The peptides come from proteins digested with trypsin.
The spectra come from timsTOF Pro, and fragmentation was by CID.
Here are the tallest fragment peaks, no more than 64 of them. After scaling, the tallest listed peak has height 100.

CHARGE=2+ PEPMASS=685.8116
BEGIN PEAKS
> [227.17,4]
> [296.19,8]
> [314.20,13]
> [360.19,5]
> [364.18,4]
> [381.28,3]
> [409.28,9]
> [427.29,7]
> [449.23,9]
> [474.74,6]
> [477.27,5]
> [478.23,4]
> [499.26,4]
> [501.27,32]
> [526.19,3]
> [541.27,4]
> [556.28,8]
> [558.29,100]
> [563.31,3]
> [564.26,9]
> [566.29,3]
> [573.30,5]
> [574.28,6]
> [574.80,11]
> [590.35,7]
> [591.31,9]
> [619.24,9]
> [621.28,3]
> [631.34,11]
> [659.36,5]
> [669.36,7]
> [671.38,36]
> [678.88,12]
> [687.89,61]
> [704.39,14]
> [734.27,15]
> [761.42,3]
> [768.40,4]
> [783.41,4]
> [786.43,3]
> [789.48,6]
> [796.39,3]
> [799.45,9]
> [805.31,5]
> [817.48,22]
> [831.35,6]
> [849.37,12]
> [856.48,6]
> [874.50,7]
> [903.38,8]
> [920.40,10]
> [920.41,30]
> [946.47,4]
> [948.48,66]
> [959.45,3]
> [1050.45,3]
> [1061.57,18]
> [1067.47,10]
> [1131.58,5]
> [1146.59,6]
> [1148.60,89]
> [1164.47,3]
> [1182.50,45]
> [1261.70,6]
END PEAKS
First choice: YTLADGGGNAFDVA
Confidence: 0.99
PTMs: none
Molecular formula: C60H87N15O22
Error: -4.6 ppm
Observed mass: 1369.609 Da
Marked peaks:
BEGIN PEAKS
> [227.17,4] (?)
> [296.19,8] (?)
> [314.20,13] (?)
> [360.19,5] (b3-H2O)
> [364.18,4] (?)
> [381.28,3] (?)
> [409.28,9] (?)
> [427.29,7] (?)
> [449.23,9] (b4)
> [474.74,6] (?)
> [477.27,5] (?)
> [478.23,4] (?)
> [499.26,4] (?)
> [501.27,32] (?)
> [526.19,3] (?)
> [541.27,4] (?)
> [556.28,8] (?)
> [558.29,100] (?)
> [563.31,3] (?)
> [564.26,9] (b5)
> [566.29,3] (?)
> [573.30,5] (?)
> [574.28,6] (?)
> [574.80,11] (?)
> [590.35,7] (?)
> [591.31,9] (?)
> [619.24,9] (?)
> [621.28,3] (b6)
> [631.34,11] (?)
> [659.36,5] (?)
> [669.36,7] (?)
> [671.38,36] (?)
> [678.88,12] (?)
> [687.89,61] (?)
> [704.39,14] (?)
> [734.27,15] (?)
> [761.42,3] (?)
> [768.40,4] (?)
> [783.41,4] (?)
> [786.43,3] (?)
> [789.48,6] (?)
> [796.39,3] (?)
> [799.45,9] (?)
> [805.31,5] (?)
> [817.48,22] (?)
> [831.35,6] (b9-H2O)
> [849.37,12] (b9)
> [856.48,6] (?)
> [874.50,7] (?)
> [903.38,8] (b10-NH3)
> [920.40,10] (?)
> [920.41,30] (b10)
> [946.47,4] (?)
> [948.48,66] (?)
> [959.45,3] (?)
> [1050.45,3] (b11-NH3)
> [1061.57,18] (?)
> [1067.47,10] (b11)
> [1131.58,5] (?)
> [1146.59,6] (?)
> [1148.60,89] (?)
> [1164.47,3] (?)
> [1182.50,45] (b12)
> [1261.70,6] (?)
END PEAKS